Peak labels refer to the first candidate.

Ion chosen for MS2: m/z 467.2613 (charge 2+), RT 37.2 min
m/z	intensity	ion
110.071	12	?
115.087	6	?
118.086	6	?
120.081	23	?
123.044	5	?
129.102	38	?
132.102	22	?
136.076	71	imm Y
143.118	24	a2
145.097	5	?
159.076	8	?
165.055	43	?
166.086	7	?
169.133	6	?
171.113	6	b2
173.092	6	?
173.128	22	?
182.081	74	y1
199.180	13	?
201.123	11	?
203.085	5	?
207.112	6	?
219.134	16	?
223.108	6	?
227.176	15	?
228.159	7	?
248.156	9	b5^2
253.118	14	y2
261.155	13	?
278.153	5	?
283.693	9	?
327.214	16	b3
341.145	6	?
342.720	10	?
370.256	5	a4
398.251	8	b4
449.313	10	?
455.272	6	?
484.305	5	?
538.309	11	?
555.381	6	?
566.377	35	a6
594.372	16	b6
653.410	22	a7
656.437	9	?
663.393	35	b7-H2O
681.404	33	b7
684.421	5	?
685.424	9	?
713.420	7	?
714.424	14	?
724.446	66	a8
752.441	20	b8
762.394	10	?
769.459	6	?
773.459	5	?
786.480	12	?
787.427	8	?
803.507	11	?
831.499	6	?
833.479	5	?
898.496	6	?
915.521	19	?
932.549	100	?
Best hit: GLRAPVSAY
Posterior probability: 99%
Mods: none
Share of listed intensity explained: 43%
Cleavages seen: 7 of 8
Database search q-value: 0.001
Protein: Protein phosphatase 1 regulatory inhibitor subunit 16B (PPP1R16B, Q96T49)
Protein positions: 427-435
Species: Homo sapiens
Observed mass: 932.508 Da

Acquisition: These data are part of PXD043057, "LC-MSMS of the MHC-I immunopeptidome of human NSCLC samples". The specimen is from Homo sapiens. The sample: material: lung tumor tissue; clinical group: non-small cell lung carcinoma; extract: MHC class I immunoprecipitation (W6/32), eluted peptides. No protease was added before measurement. MS used: orbitrap.